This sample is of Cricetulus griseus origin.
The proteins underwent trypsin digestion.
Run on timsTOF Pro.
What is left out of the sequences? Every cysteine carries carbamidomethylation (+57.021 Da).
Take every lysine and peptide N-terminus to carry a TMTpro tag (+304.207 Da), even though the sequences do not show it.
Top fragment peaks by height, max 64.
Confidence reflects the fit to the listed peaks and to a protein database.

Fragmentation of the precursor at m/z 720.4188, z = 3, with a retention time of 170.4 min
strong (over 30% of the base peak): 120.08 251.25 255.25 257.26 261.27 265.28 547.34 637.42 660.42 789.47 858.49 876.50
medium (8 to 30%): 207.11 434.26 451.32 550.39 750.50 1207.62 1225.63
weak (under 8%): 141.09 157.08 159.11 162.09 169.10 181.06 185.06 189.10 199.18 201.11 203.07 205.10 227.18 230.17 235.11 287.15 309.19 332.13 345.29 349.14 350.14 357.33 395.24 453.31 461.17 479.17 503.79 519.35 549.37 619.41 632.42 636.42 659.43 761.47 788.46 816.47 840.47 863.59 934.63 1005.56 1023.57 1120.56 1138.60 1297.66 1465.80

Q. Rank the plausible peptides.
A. ELLESFDSALLSVK
Match confidence: almost certain, 99%

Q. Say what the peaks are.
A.
451.32 y1
550.39 y2
637.42 y3
750.50 y4
863.59 y5
934.63 y6
434.26 b1
547.34 b2
660.42 b3
789.47 b4
876.50 b5
1023.57 b6
1138.60 b7
1225.63 b8
619.41 y3-H2O
858.49 b5-H2O
1005.56 b6-H2O
1207.62 b8-H2O
519.35 a2
632.42 a3
761.47 a4
185.06 int(DS-H2O)
199.18 int(LL-CO)
203.07 int(DS)
227.18 int(LL)
350.14 int(SFD)
479.17 int(ESFD)
120.08 imm. F

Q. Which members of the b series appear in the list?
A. b1, b2, b3, b4, b5, b6, b7 and b8.

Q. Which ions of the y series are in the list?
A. y1, y2, y3, y4, y5 and y6.

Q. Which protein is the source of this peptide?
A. E3 SUMO-protein ligase RanBP2 (Ranbp2, A0A8C2QC64), residues 257 to 270 (shared; other genes: 1).

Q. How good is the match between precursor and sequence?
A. The deviation from the calculated m/z of 720.4200 is -1.7 ppm.